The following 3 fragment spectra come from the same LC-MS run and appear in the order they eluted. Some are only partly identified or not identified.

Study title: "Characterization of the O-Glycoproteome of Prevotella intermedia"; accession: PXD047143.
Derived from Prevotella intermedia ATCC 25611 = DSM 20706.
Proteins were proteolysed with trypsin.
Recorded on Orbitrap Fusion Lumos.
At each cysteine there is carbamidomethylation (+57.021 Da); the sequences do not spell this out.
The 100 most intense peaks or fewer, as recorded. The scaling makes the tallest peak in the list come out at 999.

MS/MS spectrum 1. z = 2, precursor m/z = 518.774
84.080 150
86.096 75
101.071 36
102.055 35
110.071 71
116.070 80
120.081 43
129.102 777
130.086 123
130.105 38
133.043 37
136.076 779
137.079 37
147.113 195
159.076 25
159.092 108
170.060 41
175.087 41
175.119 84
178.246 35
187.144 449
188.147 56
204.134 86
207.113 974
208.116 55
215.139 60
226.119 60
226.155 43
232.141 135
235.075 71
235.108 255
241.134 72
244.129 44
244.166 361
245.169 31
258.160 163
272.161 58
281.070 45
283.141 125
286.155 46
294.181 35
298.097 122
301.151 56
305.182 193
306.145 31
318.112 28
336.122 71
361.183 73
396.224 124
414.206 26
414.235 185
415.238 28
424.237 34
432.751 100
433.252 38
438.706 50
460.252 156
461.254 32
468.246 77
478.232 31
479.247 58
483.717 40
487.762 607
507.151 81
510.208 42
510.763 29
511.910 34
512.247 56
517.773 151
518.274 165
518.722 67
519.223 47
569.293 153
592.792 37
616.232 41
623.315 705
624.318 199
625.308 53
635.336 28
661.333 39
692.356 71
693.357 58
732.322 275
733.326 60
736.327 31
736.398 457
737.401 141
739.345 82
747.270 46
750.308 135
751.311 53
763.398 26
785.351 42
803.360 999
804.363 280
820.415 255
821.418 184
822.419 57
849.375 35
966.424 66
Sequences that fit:
  GDKLYVEGR (firm)
Marked peaks: 136.076 imm Y, 623.315 y5, 736.398 y6, 624.318 y5 M+1, 414.235 b4, 460.252 y4, 84.080 imm K-NH3, 737.401 y6 M+1, 232.141 y2, 283.141 b3-H2O, 396.224 b4-H2O, 432.751 y7++, 175.119 y1, 86.096 imm L/I, 361.183 y3, 301.151 b3, 433.252 y7++ M+1, 137.079 imm Y M+1, 102.055 imm E, 424.237 y7-NH3++, 461.254 y4 M+1, 415.238 b4 M+1

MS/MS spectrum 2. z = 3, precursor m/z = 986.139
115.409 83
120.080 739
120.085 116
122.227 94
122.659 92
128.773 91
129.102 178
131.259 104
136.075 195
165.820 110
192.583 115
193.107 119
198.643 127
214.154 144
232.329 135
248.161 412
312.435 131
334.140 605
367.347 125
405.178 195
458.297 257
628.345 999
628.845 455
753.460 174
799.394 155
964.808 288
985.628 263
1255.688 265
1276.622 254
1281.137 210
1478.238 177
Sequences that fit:
  ADFATDDYLKEM[Oxidation]GIDPDRVVACPITK (tentative)
Marked peaks: 628.345 y11++, 120.080 imm F, 334.140 b3, 628.845 y11++ M+1, 248.161 y2, 964.808 parent-CH4SO+++, 1255.688 y11, 458.297 y4, 1276.622 y22++, 136.075 imm Y, 405.178 b4, 129.102 y1-H2O

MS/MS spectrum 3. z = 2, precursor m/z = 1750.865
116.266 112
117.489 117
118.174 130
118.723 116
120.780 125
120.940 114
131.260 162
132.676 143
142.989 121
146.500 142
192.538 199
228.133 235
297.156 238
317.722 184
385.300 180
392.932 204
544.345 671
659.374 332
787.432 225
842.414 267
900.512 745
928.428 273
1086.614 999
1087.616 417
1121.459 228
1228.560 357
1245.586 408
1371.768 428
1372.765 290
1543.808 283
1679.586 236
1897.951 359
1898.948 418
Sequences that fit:
  NISVTTNQSNWIASSPQEGDWVSVLQDGNILK (good)
Marked peaks: 1086.614 y10, 900.512 y8, 544.345 y5, 1371.768 y12, 1898.948 y17 M+1, 1087.616 y10 M+1, 1245.586 b11, 1897.951 y17, 1228.560 b11-NH3, 659.374 y6, 1372.765 y12 M+1, 1543.808 y14, 928.428 b9-NH3, 297.156 b3-H2O, 228.133 b2, 787.432 y7